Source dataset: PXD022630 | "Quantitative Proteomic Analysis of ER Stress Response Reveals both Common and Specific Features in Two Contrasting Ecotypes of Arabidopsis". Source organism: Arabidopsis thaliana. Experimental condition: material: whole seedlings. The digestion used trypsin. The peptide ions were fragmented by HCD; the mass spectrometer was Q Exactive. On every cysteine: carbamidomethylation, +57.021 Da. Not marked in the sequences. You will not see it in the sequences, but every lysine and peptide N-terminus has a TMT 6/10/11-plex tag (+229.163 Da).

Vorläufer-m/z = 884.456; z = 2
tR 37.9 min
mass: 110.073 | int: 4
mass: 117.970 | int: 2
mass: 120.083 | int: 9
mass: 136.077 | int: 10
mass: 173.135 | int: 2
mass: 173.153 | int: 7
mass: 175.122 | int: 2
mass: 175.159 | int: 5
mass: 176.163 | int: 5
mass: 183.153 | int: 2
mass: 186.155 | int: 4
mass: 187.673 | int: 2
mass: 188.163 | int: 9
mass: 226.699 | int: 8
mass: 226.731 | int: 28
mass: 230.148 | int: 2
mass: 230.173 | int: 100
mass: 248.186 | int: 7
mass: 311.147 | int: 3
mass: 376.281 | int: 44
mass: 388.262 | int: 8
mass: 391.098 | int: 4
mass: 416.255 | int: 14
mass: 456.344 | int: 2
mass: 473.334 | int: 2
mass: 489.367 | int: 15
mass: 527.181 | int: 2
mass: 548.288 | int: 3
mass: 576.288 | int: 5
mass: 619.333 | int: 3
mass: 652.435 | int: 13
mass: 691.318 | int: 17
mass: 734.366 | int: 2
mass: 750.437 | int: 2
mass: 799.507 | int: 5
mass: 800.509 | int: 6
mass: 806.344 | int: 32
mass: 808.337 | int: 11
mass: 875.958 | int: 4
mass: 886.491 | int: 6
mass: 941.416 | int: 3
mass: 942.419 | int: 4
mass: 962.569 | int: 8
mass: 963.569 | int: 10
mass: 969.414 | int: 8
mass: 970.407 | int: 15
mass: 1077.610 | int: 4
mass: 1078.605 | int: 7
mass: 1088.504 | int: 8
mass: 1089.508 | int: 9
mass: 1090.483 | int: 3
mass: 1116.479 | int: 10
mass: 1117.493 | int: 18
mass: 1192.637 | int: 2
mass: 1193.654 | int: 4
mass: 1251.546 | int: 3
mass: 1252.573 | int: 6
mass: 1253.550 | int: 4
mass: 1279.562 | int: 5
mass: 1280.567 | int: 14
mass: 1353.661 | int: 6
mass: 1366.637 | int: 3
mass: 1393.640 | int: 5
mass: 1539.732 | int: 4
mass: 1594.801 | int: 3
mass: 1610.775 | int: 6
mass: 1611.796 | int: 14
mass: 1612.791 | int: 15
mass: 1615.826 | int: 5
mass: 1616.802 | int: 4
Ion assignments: 230.173 = cleaved tag; 376.281 = y1; 806.344 = b4; 691.318 = b3; 489.367 = y2; 416.255 = b1; 652.435 = y3; 136.077 = imm Y; 1116.479 = b6; 120.083 = imm F; 388.262 = a1; 969.414 = b5; 962.569 = y5; 576.288 = b2; 799.507 = y4; 1279.562 = b7; 1077.610 = y6; 391.098 = int(CDD); 875.958 = p-NH3 2+; 548.288 = a2; 941.416 = a5; 1251.546 = a7; 1192.637 = y7
ID: WCDDYFYIK
How sure: 0.99
Close rivals: none found
Cleavages seen: 8 of 8
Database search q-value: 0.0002
Precursor neutral mass: 1766.897 Da